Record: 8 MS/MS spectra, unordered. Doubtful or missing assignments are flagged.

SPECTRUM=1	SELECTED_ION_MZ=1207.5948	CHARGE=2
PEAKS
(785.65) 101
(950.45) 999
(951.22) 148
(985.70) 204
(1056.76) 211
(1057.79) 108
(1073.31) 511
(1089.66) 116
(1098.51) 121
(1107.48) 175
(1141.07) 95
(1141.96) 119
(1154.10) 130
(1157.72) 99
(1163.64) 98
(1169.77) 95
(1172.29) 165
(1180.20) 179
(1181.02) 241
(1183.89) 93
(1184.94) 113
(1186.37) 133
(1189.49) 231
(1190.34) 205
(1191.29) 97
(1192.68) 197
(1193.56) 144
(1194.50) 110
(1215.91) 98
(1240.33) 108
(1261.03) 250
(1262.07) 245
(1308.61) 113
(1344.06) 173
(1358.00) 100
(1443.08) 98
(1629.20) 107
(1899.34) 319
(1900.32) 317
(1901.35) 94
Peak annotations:
785.65,y_6
985.70,y_8 +SL
1056.76,y_9 +A
1169.77,y_10 +I
1344.06,y_12 +SS
1443.08,y_13 +V
1899.34,y_17
950.45,y_17++
1057.79,y_9 13C
1900.32,y_17 13C
Suggested sequence: TVQ(+0.98)DAPPFDVSSIASLQLM(+15.99)YSK
Confidence: about even
Other possibilities: TVQDAPPFDVSSIASLQLM(+15.99)YSK selected as M+1 [less likely]

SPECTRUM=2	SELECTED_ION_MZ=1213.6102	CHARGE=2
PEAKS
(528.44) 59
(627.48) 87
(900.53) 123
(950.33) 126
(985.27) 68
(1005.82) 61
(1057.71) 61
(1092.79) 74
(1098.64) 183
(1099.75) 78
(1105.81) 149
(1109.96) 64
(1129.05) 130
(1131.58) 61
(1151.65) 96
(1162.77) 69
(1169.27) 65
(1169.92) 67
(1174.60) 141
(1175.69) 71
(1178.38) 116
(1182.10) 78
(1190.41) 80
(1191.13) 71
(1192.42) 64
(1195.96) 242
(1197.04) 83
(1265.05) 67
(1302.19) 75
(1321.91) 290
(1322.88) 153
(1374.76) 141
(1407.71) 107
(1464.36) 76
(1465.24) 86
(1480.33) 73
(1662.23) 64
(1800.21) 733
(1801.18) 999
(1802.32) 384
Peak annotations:
1151.65,y_9
1265.05,y_10 +L
1321.91,y_11 +G
1800.21,y_14 +PW(+31.99)Y
900.53,y_14++
950.33,y_15++ +V
1129.05,y_18++ +IDE
1178.38,y_19++ +V
528.44,b_5
627.48,b_6 +V
1105.81,b_9 +PW(+31.99)Y
1162.77,b_10 +G
1169.27,y_19-H2O++
1322.88,y_11 13C
1801.18,y_14 13C
Suggested sequence: AVIDEVPW(+31.99)YGLEQEYTLLQK
Confidence: less likely
Other possibilities: AVIDEVPW(+31.99)YGIEQEYTLLQK [less likely]

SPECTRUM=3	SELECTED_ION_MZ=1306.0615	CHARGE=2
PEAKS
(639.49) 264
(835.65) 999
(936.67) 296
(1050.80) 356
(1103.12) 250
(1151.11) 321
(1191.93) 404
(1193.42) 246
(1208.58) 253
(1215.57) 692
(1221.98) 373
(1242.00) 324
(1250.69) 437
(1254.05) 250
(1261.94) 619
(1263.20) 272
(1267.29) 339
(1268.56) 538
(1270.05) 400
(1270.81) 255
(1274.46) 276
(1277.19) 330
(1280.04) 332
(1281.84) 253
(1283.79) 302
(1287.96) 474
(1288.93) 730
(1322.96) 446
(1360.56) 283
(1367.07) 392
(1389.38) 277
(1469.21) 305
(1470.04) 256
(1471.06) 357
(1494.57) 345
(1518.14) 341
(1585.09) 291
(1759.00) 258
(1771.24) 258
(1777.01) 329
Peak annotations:
639.49,y_4
835.65,y_6 +PV
936.67,y_7 +T
1050.80,y_8 +N
1221.98,y_10 +GN
1322.96,y_11 +T
1585.09,y_13 +DM(+15.99)
1771.24,y_14 +W
1151.11,y_19++
1777.01,b_15
1759.00,b_15-H2O
Suggested sequence: FYTEEGNWDM(+15.99)TGNNTPVFW(+31.99)VR
Confidence: highly likely

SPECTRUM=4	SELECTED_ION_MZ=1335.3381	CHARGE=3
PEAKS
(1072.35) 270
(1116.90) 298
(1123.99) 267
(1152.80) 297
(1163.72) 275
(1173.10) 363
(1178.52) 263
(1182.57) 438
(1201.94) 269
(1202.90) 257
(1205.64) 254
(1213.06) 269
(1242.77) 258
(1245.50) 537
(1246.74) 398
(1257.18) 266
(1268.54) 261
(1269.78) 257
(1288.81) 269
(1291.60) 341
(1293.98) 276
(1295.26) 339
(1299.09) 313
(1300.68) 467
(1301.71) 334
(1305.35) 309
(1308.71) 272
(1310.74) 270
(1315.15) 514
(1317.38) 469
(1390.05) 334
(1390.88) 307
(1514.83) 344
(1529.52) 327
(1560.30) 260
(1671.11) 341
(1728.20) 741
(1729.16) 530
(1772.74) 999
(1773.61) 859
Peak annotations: none made
Suggested sequence: unidentified

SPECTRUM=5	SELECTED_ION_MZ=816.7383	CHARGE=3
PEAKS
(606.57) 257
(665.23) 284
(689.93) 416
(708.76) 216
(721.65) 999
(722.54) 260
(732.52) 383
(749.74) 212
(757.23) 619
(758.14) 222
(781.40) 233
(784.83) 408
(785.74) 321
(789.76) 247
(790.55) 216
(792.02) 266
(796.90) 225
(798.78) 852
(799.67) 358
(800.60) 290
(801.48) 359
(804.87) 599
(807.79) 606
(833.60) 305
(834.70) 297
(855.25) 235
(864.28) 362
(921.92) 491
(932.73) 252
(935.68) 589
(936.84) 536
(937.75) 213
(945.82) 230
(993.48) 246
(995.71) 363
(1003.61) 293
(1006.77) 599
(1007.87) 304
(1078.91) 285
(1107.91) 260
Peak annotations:
606.57,y_6
935.68,y_9 +TLD
1006.77,y_10 +A
993.48,y_18++
833.60,b_7
665.23,b_11++
757.23,b_13++ +LA
807.79,b_14++ +T
864.28,b_15++ +L
921.92,b_16++ +D
855.25,b_15-H2O++
721.65,y_7 or b_12++
1007.87,y_10 13C
Suggested sequence: YADLLEKHNDELATLDSLDSGK selected as M+1
Confidence: about even
Other possibilities: YADLLEKHN(+0.98)DELATLDSLDSGK [less likely]

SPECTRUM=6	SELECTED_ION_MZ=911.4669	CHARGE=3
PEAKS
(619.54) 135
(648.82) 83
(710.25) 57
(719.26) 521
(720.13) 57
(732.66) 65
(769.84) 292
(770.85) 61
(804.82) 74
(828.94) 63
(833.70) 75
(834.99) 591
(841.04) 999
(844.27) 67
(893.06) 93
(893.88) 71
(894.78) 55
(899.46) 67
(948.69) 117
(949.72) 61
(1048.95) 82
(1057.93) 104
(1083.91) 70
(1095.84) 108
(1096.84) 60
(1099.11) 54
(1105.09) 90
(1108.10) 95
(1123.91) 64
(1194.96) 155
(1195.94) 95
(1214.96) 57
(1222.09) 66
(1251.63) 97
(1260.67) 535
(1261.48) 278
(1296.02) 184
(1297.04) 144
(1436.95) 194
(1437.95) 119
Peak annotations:
619.54,y_5
732.66,y_6 +L
833.70,y_7 +T
948.69,y_8 +D
1095.84,y_9 +F
1436.95,y_12 +PDE
719.26,y_12++
769.84,y_13++ +T
1123.91,b_10
1194.96,b_11 +A
1296.02,b_12 +T
648.82,b_12++
1222.09,b_22++
710.25,y_12-H2O++
949.72,y_8 13C
1096.84,y_9 13C
1195.94,b_11 13C
1297.04,b_12 13C
1437.95,y_12 13C
Suggested sequence: LVPTIITHFTATPDEFDTLTDIDR selected as M+1
Confidence: highly likely

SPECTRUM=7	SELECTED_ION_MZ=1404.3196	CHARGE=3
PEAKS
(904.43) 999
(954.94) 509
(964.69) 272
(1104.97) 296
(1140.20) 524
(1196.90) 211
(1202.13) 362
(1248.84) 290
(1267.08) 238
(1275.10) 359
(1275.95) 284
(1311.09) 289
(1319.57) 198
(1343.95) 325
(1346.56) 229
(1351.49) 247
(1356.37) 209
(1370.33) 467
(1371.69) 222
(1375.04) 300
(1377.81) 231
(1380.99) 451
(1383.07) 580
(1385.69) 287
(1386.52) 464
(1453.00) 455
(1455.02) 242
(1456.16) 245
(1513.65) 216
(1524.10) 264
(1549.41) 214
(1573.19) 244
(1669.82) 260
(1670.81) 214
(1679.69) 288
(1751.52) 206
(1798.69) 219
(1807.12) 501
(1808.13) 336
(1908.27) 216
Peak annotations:
964.69,y_9
1679.69,y_32++
1202.13,b_23++
1248.84,y_11-NH3
1370.33,b_27-H2O++
1343.95,b_26++ or b_13
Suggested sequence: TYNFGNGVNFGDGFVEVLAATQTPGEAGMN(+0.98)WFQGTADAVR selected as M+1
Confidence: about even
Other possibilities: TYNFGNGVNFGDGFVEVLAATQTPGEAGMNWFQGTADAVR selected as M+2 [less likely]

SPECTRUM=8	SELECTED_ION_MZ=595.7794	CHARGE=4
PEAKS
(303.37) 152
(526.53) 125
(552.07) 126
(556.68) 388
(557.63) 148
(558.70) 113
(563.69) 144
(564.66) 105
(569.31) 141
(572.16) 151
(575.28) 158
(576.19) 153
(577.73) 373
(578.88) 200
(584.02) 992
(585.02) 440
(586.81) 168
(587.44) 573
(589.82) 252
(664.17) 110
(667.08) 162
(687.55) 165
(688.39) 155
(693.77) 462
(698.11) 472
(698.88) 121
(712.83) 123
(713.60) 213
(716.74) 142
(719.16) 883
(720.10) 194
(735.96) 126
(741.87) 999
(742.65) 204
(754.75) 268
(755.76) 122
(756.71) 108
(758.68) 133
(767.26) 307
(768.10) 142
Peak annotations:
584.02,y_12++
698.11,y_15++ +GDG
693.77,b_15++
758.68,b_16++ +E
Suggested sequence: LDLLSIVDGGGDGSSESDGVGDASR selected as M+2
Confidence: less likely

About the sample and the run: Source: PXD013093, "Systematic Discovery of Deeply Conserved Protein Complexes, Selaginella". Source organism: Selaginella moellendorffii. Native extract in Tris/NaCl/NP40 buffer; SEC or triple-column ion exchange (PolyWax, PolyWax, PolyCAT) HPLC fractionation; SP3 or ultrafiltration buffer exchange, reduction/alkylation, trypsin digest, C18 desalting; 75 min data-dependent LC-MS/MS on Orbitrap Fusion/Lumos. For digestion, trypsin was used. Acquisition instrument: Orbitrap Fusion Lumos. The fragment scans are low resolution (about ±0.5 m/z).